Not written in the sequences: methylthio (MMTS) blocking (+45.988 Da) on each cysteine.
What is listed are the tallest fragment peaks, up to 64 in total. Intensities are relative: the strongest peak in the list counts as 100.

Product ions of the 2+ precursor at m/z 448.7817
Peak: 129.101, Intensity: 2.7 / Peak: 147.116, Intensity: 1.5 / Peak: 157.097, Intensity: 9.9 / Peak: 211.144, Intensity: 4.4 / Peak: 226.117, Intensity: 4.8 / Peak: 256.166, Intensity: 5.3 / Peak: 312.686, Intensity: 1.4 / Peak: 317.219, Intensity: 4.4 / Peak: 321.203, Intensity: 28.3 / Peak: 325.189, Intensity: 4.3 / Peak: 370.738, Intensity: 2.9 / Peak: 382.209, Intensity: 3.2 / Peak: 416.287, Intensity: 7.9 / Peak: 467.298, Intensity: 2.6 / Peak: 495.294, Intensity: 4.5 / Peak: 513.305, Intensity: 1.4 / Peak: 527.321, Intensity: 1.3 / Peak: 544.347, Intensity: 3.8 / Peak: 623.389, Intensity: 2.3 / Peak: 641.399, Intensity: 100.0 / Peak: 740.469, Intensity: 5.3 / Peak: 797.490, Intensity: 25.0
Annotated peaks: {"317.219": "y3 +GLK", "416.287": "y4 +V", "544.347": "y5 +Q", "641.399": "y6 +P", "321.203": "y6(2+)", "740.469": "y7 +V", "370.738": "y7(2+)", "797.490": "y8 +G", "157.097": "b2 +VG", "256.166": "b3 +V", "527.321": "y5-17", "312.686": "y6-17(2+)", "129.101": "a2", "226.117": "internal-PQ", "325.189": "internal-VPQ", "382.209": "internal-GVPQ", "495.294": "internal-PQVGL"}
Peptide matches:
#1 VGVPQVGLK (confidence 99%)
Molecular formula: C41H73N11O11
Theoretical neutral mass: 895.5491 Da
Precursor mass error: -0.3 ppm
Cleavages seen: 6 of 8
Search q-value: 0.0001
Residues the ladder does not order: G7-K9

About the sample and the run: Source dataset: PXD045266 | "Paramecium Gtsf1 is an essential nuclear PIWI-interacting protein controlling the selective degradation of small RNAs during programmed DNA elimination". Origin (species): Paramecium triaurelia. Conditions of this sample: strain: 51; material: whole cells; time: about 1.5 h before onset of autogamy; extract: anti-FLAG immunoprecipitation. Digestion protease: trypsin. Instrument = LTQ Orbitrap Elite.